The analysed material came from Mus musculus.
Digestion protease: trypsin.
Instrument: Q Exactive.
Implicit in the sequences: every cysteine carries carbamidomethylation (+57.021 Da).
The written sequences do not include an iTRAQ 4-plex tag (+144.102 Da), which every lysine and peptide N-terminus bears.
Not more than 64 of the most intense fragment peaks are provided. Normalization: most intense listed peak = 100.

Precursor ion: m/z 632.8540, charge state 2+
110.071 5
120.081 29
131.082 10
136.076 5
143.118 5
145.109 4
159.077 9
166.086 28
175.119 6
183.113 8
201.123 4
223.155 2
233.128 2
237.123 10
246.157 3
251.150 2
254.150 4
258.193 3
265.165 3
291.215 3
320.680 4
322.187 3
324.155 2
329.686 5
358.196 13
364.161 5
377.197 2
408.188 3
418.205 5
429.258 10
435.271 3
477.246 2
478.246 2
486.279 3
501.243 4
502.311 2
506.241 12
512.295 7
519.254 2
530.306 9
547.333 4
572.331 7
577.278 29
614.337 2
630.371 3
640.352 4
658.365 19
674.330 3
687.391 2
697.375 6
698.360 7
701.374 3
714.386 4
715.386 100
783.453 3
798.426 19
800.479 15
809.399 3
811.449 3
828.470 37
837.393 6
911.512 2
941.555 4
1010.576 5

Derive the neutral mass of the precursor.
1263.693 Da, i.e. (m/z − 1.00728) × 2.

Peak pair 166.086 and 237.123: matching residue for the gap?
gap=71.037; residue=alanine (A); residue mass=71.037

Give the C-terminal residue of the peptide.
Residue: phenylalanine (F).

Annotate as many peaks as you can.
y1 +F	166.086
y2 +A	237.123
y3 +S	324.155
b1 +L	258.193
b3 +GN	429.258
b4 +T	530.306
b5 +Q	658.365
b6 +G	715.386
b7 +I	828.470
b8 +I	941.555
b4-H2O	512.295
b5-H2O	640.352
b6-H2O	697.375
b6-NH3	698.360
b7-NH3	811.449
b9-H2O	1010.576
a4	502.311
a5	630.371
a6	687.391
a7	800.479
int(SA-CO)	131.082
int(SA)	159.077
int(IS-H2O)	183.113
int(IS)	201.123
immonium F	120.081
intact tag	145.109

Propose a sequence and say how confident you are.
* LGNTQGIISAF (prob. 0.99)

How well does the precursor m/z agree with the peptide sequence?
The mass error is -0.8 ppm, as the calculated m/z is 632.8545.

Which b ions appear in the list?
b1, b3, b4, b5, b6, b7 and b8.

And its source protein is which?
ATP synthase peripheral stalk subunit OSCP, mitochondrial (Atp5po, Q9DB20), residues 118 to 128.